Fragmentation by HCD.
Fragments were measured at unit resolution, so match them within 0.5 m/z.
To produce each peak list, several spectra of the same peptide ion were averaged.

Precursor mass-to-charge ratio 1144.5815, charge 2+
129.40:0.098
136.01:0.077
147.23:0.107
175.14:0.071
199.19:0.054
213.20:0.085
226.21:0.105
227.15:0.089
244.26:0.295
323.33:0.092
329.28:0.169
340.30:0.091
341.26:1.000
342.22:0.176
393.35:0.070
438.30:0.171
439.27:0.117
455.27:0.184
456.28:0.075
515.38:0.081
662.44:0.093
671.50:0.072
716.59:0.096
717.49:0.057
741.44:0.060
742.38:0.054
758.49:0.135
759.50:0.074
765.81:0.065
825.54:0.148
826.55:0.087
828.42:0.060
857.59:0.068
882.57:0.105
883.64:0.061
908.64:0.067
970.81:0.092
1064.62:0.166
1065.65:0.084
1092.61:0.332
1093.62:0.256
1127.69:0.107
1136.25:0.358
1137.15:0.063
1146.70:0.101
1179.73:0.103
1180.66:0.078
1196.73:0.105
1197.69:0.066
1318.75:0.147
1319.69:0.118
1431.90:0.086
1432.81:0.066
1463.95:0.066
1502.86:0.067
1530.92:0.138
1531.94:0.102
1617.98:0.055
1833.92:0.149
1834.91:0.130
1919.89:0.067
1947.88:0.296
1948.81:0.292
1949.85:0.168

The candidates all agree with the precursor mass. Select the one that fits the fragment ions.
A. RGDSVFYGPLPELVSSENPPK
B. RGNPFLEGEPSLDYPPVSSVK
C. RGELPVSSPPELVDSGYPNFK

It's A: RGDSVFYGPLPELVSSENPPK. In terms of matched b and y ions, the counts are 24 for A, 1 for B and 3 for C.

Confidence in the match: 99%
Assigned peaks: y1 = 147.23, y2-H2O = 226.21, y2 = 244.26, y3-H2O = 323.33, b3 = 329.28, y3 = 341.26, y4-NH3 = 438.30, y4 = 455.27, y4+i = 456.28, b5 = 515.38, b6 = 662.44, y6 = 671.50, b13^2 = 716.59, y7-NH3 = 741.44, y7 = 758.49, y7+i = 759.50, b7 = 825.54, b7+i = 826.55, y8 = 857.59, b8 = 882.57, b8+i = 883.64, b17-H2O^2 = 908.64, y9 = 970.81, a10 = 1064.62, b10 = 1092.61, b10+i = 1093.62, y11-NH3 = 1179.73, y11-NH3+i = 1180.66, y11 = 1196.73, y11+i = 1197.69, b12 = 1318.75, b12+i = 1319.69, b13 = 1431.90, b13+i = 1432.81, y14 = 1463.95, a14 = 1502.86, b14 = 1530.92, b14+i = 1531.94, b15 = 1617.98, b17 = 1833.92, b17+i = 1834.91